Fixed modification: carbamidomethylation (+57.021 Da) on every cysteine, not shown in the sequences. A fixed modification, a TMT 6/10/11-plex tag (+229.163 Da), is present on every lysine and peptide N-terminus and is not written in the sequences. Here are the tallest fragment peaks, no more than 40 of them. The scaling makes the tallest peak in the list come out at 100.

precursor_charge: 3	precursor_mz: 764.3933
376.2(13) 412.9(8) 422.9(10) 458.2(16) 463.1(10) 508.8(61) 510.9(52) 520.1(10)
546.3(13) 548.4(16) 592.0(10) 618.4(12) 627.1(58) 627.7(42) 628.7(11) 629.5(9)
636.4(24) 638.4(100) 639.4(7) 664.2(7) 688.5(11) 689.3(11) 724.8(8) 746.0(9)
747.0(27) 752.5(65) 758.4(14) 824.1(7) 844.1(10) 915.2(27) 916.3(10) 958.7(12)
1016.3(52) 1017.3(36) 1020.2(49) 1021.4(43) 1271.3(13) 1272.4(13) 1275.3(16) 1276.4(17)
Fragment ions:
m/z 376.2: y_1 +K
m/z 463.1: y_2 +S
m/z 520.1: y_3 +G
m/z 664.2: y_5 +GS
m/z 824.1: y_6 +C
m/z 412.9: y_6 2+
m/z 1020.2: y_8 +PV
m/z 510.9: y_8 2+
m/z 546.3: y_9 2+ +A
m/z 1275.3: y_11 +PS
m/z 638.4: y_11 2+
m/z 688.5: y_12 2+ +T
m/z 844.1: b_7
m/z 915.2: b_8 +A
m/z 1016.3: b_9 +T
m/z 1271.3: b_12 +PSA
m/z 636.4: b_12 2+
m/z 958.7: b_19 2+
m/z 627.1: b_12-H2O 2+
m/z 458.2: b_2 or b_8 2+
m/z 758.4: parent-H2O 3+
m/z 916.3: b_8 isotope
m/z 1017.3: b_9 isotope
m/z 1272.4: b_12 isotope
Rank 1: VEGSNGAATPSAPVCGSGSK (firm, 99%)
PTMs: only the fixed ones
Matched intensity: 62%
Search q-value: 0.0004
Species: Mus musculus
Precursor neutral mass: 2290.158 Da
Residues whose order the peaks leave open: V1-A7, P10-S11, P13-V14, G16-S17

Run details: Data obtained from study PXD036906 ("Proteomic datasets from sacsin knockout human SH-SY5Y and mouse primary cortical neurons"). The sample derives from Mus musculus. The peptides come from proteins digested with trypsin. Fragment ions were generated by CID. Fragment tolerance: 0.5 m/z.